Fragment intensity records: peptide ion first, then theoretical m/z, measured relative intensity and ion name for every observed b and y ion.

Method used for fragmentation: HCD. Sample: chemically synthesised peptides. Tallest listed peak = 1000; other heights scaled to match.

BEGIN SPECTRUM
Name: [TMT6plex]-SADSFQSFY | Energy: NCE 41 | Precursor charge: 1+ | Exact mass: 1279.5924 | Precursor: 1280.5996
           m/z  интенсивность      отнесение
============================================
       317.202            270             b1
       388.239            140             b2
       503.266           1000             b3
       590.298            300             b4
       737.367             70             b5
       865.425             40             b6
END SPECTRUM

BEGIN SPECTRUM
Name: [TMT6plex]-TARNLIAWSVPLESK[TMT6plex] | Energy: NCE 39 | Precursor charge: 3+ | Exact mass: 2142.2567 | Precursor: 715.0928
           m/z  интенсивность      отнесение
============================================
       279.682             80           b3²⁺
       331.218             90             b1
       336.703            160           b4²⁺
       376.276            890             y1
       393.245            220           b5²⁺
       401.747             50           y5²⁺
       402.255             90             b2
       449.787            300           b6²⁺
       463.308            700             y2
       485.306            440           b7²⁺
       558.356             80             b3
       578.345            350           b8²⁺
       592.350            700             y3
       621.861            370           b9²⁺
       671.396             90          b10²⁺
       672.399             80             b4
       705.434            470             y4
       785.483            110             b5
       802.487           1000             y5
       898.567            120             b6
       901.556             60             y6
       969.604            320             b7
       988.588             50             y7
      1155.684             70             b8
      1242.716            170             b9
      1341.784             40            b10
END SPECTRUM

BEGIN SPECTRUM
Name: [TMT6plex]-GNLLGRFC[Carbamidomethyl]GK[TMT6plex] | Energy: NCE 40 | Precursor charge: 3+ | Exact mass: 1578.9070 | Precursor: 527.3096
           m/z  интенсивность      отнесение
============================================
       287.192            140             b1
       297.168             80           y3²⁺
       376.276            610             y1
       401.235            780             b2
       420.766            210           b6²⁺
       433.297            730             y2
       448.752             40           y5²⁺
       477.263             60           y6²⁺
       514.319           1000             b3
       533.805            110           y7²⁺
       590.347             70           y8²⁺
       593.328            540             y3
       627.403            400             b4
       684.424            220             b5
       740.396            430             y4
END SPECTRUM

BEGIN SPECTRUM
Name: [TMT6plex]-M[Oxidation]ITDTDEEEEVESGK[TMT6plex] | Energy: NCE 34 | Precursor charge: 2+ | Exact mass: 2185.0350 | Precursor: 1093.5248
           m/z  интенсивность      отнесение
============================================
       376.276            380             y1
       377.206            540             b1
       433.297            560             y2
       490.290            220             b2
       520.329           1000             y3
       591.337            110             b3
       649.372            590             y4
       706.364            290             b4
       748.440            380             y5
       807.412             50             b5
       877.483            250             y6
       922.439            130             b6
      1006.525            210             y7
      1051.482             50             b7
      1135.568            140             y8
      1180.524             30             b8
      1264.611            260             y9
      1309.567             20             b9
      1379.638             90            y10
      1480.685            220            y11
      1537.678             20            b11
      1595.712             70            y12
      1696.760             60            y13
END SPECTRUM

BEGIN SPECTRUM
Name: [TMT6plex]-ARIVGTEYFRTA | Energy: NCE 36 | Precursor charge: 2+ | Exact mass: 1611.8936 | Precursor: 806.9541
           m/z  интенсивность      отнесение
============================================
       191.103            202             y2
       301.207             71             b1
       347.204            141             y3
       478.790            263           b7²⁺
       494.272             81             y4
       560.322            222           b8²⁺
       570.393            283             b3
       633.856            273           b9²⁺
       657.336            677             y5
       711.906           1000          b10²⁺
       762.430            384          b11²⁺
       944.447            232             y8
       956.573            404             b7
      1043.516            354             y9
      1119.636             91             b8
      1266.704            101             b9
END SPECTRUM

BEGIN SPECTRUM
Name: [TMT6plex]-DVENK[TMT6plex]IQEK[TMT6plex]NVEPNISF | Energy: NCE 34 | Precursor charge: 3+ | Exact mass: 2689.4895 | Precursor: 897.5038
           m/z  интенсивность      отнесение
============================================
       166.086            444             y1
       253.118            593             y2
       345.197           1000             b1
       444.266            222             b2
       522.808            444           b5²⁺
       573.308            370             b3
       577.298            333             y5
       579.350            481           b6²⁺
       643.379            333           b7²⁺
       687.351             74             b4
       707.901            407           b8²⁺
       886.530            296           b9²⁺
       943.551            778          b10²⁺
       993.085            370          b11²⁺
      1044.609            259             b5
      1057.607           1000          b12²⁺
      1157.693            111             b6
      1163.155            407          b14²⁺
      1285.752             74             b7
END SPECTRUM

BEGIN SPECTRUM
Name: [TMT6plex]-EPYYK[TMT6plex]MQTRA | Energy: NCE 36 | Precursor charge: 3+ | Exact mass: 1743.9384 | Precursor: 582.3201
           m/z  интенсивность      отнесение
============================================
       246.156             50             y2
       347.204             30             y3
       359.213            920             b1
       456.266             90             b2
       475.262             50             y4
       482.284             30           y6²⁺
       563.816             70           y7²⁺
       570.329            580           b5²⁺
       606.303             70             y5
       619.329            200             b3
       635.849            260           b6²⁺
       645.347             50           y8²⁺
       693.874           1000           y9²⁺
       699.878            180           b7²⁺
       750.402            120           b8²⁺
       782.392             40             b4
       963.561             30             y6
      1126.624             20             y7
END SPECTRUM

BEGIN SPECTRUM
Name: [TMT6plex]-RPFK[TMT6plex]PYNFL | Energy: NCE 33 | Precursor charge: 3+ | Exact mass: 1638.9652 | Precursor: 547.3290
           m/z  интенсивность      отнесение
============================================
       132.102            224             y1
       193.639            184           b1²⁺
       279.170            367             y2
       315.700             31           b3²⁺
       386.271            163             b1
       393.213             41             y3
       542.855             41           b5²⁺
       624.387            224           b6²⁺
       627.858             41           y8²⁺
       630.393             31             b3
       653.329            214             y5
       681.408           1000           b7²⁺
       754.943            235           b8²⁺
      1254.708             31             y8
END SPECTRUM

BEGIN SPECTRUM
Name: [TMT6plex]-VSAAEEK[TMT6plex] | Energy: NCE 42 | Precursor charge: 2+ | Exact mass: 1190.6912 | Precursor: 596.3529
           m/z  интенсивность      отнесение
============================================
       329.239            910             b1
       376.276            850             y1
       416.271            540             b2
       487.308            520             b3
       505.318            630             y2
       558.345            430             b4
       634.361            280             y3
       687.387            520             b5
       705.398            240             y4
       776.435            360             y5
       816.430            380             b6
       863.467           1000             y6
END SPECTRUM